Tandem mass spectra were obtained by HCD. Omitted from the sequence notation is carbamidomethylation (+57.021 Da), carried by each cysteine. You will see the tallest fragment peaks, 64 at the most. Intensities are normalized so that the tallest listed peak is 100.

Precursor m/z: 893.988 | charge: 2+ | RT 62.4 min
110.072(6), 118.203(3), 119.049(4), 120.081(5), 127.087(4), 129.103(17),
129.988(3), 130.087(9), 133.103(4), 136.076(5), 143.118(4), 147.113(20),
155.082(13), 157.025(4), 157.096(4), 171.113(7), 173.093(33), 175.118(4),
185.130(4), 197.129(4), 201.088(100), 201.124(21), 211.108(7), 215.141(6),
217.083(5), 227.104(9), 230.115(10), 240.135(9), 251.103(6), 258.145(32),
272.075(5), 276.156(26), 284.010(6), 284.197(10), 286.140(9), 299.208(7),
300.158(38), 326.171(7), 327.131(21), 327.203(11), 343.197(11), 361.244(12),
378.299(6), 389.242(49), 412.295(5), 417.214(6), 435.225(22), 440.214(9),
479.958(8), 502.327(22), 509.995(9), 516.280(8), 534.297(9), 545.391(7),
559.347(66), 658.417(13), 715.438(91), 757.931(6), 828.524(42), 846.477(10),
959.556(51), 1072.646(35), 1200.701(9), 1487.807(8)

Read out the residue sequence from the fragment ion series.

Precursor (2+) at m/z 893.988: neutral mass 1785.961 Da.

y series, read from the C-terminus, beginning at water plus a proton (19.018):
y1 147.113: +128.095 = K
y2 276.156: +129.043 = E
y3 389.242: +113.086 = L/I
y4 502.327: +113.085 = L/I
y5 559.347: +57.020 = G
y6 658.417: +99.070 = V
y7 715.438: +57.021 = G
y8 828.524: +113.086 = L/I
y9 959.556: +131.032 = M
y10 1072.646: +113.090 = L/I
y11 1200.701: +128.055 = Q
y? 1487.807: +287.106 = an unread stretch
Mass difference, last y ion to MH+: 299.16 = a gap consistent with L/I + W

b fragments, read from the N-terminus, starting with one proton (1.007):
b2 201.088: +200.081 = a gap consistent with A + E
b3 300.158: +99.070 = V

From these steps alone: (200.081 Da)V(287.106 Da)QLMLGVGLLEK. Mass does not tell L from I, so L stands for either.

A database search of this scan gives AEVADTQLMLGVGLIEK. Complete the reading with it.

AE accounts for the 200.081 gap (calc. 200.080).
ADT accounts for the 287.106 gap (calc. 287.112).
The whole peptide comes to 1785.955 Da, against 1785.961 measured.

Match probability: 0.99
Peak assignments: 147.11 is y1, 276.16 is y2, 389.24 is y3, 502.33 is y4, 559.35 is y5, 658.42 is y6, 715.44 is y7, 828.52 is y8, 959.56 is y9, 1072.65 is y10, 1200.70 is y11, 1487.81 is y14, 201.09 is b2, 300.16 is b3, 129.10 is y1-H2O, 130.09 is y1-NH3, 258.15 is y2-H2O, 173.09 is a2, 143.12 is VA-CO internal, 157.10 is GV internal, 171.11 is VA internal, 217.08 is DT internal, 230.12 is TQ internal, 284.20 is GLI internal, 286.14 is VAD internal, 327.20 is LGVG internal, 343.20 is TQL internal